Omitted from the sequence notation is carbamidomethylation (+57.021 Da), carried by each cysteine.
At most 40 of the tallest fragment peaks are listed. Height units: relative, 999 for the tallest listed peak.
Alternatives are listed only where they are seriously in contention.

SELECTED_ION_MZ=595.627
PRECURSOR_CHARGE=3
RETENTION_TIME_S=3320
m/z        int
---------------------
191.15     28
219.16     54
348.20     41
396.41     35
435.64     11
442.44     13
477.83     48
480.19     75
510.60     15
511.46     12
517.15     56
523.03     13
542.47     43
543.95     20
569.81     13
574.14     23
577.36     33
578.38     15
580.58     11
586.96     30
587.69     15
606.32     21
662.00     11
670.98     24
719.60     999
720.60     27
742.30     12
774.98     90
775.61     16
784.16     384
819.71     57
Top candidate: FAEPEQEYPSLYRR, 99%
PTMs: none
Elemental formula: C81H117N21O25
Calculated monoisotopic mass: 1783.8529 Da
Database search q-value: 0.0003
Neutral mass: 1783.859 Da
Peak annotations: y11^2+ (719.60), y12^2+ (784.16), y12-18^2+ (774.98), y11^3+ (480.19), y13^2+ (819.71), b2 (219.16), y7^2+ (477.83), y8^2+ (542.47), b3 (348.20), y6^2+ (396.41), a2 (191.15), y10^2+ (670.98), b5 (574.14), y9^2+ (606.32)

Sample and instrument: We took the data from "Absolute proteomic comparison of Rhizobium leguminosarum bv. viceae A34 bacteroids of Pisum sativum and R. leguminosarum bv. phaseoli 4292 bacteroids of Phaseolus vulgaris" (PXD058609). The sample: material: root nodule bacteroids. The proteins had been digested by trypsin. Instrument: LTQ Orbitrap (fragmentation by CID). Fragments were measured at unit resolution, so match them within 0.5 m/z.